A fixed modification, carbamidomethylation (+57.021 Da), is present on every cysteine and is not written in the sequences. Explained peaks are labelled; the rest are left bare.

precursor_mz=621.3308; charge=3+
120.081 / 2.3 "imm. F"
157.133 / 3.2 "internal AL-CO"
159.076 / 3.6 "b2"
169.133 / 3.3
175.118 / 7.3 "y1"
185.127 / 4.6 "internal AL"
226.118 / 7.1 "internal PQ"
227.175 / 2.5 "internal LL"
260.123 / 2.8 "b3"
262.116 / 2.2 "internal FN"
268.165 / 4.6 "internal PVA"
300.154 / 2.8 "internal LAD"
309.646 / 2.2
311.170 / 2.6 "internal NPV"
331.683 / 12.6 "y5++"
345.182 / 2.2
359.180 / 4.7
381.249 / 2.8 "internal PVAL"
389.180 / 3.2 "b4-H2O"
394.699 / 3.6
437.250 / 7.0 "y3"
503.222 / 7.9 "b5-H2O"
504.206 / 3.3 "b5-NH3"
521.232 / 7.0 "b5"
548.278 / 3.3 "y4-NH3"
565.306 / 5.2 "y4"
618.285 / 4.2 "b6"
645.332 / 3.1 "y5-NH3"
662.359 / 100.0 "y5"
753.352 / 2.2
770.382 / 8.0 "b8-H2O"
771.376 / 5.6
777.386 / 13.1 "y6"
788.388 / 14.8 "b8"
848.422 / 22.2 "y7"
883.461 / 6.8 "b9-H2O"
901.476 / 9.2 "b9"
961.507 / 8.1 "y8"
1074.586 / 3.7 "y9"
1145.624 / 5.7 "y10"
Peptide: TGTFNPVALLADPQYVR
Confidence in the match: almost certain, 99%
Modifications: none
Molecular formula: C85H132N22O25
Theoretical neutral mass: 1860.9734 Da
Matched intensity: 93%
Bonds covered: 13 of 16
Protein: Branched-chain-amino-acid aminotransferase (LOC116306378, A0A6P8J2J0)
Measured neutral mass: 1860.971 Da
Order taken from the database: T1-G2, F4-N5, Y15-V16

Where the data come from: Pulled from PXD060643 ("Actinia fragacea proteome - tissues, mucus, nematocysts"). organism=Actinia fragacea. Conditions of this sample: extract: SDT buffer protein extract, trypsin digest. Digestion was done with trypsin. Run on Q Exactive HF.